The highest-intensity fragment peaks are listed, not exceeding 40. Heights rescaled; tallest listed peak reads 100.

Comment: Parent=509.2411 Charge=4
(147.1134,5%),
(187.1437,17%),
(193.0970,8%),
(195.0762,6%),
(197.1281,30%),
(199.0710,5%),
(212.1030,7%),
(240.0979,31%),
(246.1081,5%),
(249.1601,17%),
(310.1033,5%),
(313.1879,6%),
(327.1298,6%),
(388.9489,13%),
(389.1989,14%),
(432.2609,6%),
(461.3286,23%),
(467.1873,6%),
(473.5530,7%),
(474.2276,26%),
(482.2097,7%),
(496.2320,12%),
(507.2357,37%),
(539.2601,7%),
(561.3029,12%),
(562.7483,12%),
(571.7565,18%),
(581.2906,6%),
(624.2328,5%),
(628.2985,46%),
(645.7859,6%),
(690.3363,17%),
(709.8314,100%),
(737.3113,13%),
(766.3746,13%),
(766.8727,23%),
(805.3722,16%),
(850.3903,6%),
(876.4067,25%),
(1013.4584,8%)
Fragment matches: 147.1134 y1+, 432.2609 y3+, 561.3029 y4+, 690.3363 y5+, 805.3722 y6+, 876.4067 y7+, 1013.4584 y8+, 507.2357 y8++, 571.7565 y9++, 628.2985 y10++, 709.8314 y11++, 473.5530 y11+++, 766.3746 y12++, 562.7483 y9-H2O++, 240.0979 b2-H2O+, 327.1298 b3-H2O+, 246.1081 int(SGT), 766.8727 y12++ isotope
Sequence: EQSGTIYLQ(+0.98)HADEEREK (0.99)
Modified residues: deamidation on Q9; Protein's organism: Homo sapiens; Precursor neutral mass: 2032.935 Da

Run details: The material is from Homo sapiens. Recorded for this sample: strain: U2OS; material: whole cell lysate; method: SILAC (light vs heavy arginine), Q Exactive Top10 DDA. Protein cleavage by trypsin. Fragmentation technique: HCD.